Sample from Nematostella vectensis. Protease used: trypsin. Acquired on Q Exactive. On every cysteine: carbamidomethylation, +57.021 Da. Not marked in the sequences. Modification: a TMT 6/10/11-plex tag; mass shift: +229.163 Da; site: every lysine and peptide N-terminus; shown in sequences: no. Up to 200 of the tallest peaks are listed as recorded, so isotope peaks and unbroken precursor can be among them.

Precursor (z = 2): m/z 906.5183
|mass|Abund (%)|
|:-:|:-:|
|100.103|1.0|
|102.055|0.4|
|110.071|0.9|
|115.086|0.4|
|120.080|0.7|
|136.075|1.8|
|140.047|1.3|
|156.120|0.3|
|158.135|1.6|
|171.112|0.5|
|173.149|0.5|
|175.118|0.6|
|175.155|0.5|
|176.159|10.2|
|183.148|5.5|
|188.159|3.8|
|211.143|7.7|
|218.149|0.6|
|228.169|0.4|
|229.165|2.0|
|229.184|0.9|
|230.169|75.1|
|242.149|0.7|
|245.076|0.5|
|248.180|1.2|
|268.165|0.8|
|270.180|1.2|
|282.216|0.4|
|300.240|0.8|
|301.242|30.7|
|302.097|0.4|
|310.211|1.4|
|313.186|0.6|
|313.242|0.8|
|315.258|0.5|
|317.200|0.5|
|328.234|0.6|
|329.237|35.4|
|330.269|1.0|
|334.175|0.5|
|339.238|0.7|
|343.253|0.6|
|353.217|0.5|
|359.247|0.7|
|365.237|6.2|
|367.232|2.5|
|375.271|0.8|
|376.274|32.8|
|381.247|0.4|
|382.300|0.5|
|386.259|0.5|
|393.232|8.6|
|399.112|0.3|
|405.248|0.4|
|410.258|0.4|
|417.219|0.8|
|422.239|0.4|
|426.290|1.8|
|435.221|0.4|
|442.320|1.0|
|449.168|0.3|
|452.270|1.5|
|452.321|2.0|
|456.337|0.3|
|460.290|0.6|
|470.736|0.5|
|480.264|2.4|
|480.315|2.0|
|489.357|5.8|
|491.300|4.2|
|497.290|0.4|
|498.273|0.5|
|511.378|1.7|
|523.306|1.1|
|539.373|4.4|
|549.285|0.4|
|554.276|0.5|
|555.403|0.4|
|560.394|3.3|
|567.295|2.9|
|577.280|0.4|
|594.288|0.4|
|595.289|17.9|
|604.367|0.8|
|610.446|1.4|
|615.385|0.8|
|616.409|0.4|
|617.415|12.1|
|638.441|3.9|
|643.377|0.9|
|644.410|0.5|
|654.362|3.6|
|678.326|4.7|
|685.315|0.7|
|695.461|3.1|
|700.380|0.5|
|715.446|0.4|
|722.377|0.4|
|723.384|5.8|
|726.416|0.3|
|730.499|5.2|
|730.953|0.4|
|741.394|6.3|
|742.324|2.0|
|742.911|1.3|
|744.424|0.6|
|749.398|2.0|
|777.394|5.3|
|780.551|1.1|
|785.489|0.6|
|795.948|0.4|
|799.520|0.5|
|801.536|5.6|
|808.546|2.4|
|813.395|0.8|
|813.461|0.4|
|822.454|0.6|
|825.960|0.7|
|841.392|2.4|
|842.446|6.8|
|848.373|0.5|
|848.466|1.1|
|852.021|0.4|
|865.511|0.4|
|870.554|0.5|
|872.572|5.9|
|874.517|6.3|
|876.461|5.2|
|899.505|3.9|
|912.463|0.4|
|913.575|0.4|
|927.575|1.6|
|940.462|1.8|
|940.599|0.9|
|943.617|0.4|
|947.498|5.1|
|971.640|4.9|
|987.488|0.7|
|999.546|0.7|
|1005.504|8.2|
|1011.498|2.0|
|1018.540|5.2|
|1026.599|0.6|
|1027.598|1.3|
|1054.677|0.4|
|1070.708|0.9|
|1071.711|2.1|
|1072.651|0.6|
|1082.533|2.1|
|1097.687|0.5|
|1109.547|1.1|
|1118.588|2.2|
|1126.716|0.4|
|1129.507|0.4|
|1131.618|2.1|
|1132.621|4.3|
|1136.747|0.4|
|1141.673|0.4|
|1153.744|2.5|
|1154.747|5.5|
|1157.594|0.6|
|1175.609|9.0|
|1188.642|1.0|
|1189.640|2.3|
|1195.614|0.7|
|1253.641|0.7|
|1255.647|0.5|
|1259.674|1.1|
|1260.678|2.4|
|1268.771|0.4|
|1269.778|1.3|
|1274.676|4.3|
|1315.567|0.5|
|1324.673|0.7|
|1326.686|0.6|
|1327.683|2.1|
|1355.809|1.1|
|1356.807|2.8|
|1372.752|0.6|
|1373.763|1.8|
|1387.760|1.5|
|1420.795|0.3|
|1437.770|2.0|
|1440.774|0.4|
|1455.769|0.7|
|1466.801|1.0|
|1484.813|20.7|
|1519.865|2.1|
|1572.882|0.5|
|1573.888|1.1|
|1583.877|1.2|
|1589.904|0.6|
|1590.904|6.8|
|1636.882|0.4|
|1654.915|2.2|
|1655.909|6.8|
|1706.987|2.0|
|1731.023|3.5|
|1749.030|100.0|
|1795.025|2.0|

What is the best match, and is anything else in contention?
{"YSDM[+15.9949]VVAAIGALK": 0.99}

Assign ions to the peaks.
376.27 y1
489.36 y2
560.39 y3
617.42 y4
730.50 y5
801.54 y6
872.57 y7
971.64 y8
1070.71 y9
393.23 b1
480.26 b2
595.29 b3
742.32 b4
841.39 b5
940.46 b6
1011.50 b7
1082.53 b8
1195.61 b9
359.25 y1-17
1153.74 y10-64
1268.77 y11-64
1355.81 y12-64
577.28 b3-18
678.33 b4-64
777.39 b5-64
876.46 b6-64
947.50 b7-64
1018.54 b8-64
1131.62 b9-64
1188.64 b10-64
1259.67 b11-64
1372.75 b12-64
365.24 a1
452.27 a2
567.30 a3
813.40 a5
912.46 a6
874.52 p-64^2+
242.15 int VAA
270.18 int VVA
313.19 int AAIG
449.17 int SDM[+15.9949]V
136.08 Y immonium
230.17 cleaved tag

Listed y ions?
y1, y2, y3, y4, y5, y6, y7, y8 and y9.